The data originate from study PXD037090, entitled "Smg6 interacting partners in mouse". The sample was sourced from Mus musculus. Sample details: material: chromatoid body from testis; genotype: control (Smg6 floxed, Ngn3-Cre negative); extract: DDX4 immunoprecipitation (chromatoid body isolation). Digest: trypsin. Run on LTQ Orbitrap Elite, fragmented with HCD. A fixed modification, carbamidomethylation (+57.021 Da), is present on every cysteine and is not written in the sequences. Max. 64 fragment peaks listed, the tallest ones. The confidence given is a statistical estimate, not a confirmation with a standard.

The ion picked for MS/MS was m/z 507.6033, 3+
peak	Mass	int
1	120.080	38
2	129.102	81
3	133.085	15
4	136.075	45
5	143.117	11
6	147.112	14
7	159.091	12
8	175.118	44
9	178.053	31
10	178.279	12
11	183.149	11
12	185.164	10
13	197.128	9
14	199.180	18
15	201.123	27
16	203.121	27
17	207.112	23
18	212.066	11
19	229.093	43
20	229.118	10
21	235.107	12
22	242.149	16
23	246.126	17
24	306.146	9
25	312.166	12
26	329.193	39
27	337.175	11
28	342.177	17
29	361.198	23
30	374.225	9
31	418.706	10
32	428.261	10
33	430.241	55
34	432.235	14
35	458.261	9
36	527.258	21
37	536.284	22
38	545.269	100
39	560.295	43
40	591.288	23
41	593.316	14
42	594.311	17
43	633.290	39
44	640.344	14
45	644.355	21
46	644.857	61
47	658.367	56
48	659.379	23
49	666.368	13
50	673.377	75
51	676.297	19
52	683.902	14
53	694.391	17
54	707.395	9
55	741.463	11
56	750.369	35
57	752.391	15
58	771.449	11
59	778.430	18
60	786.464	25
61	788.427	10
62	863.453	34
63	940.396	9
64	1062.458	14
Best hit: TKEVYELLDTPGR (confidence 0.99)
Intensity explained: 29%
Source protein: Bifunctional phosphoribosylaminoimidazole carboxylase/phosphoribosylaminoimidazole succinocarboxamide synthetase (Paics, Q9DCL9)
Organism: Mus musculus
Measured neutral mass: 1519.788 Da
Identified fragments:
136.075	Imm-Y
175.118	y1
207.112	y4-NH3++
312.166	y3-NH3
329.193	y3
430.241	y4
432.235	b7++
458.261	b4
527.258	y5-H2O
545.269	y5
640.344	y6-H2O
750.369	b6
863.453	b7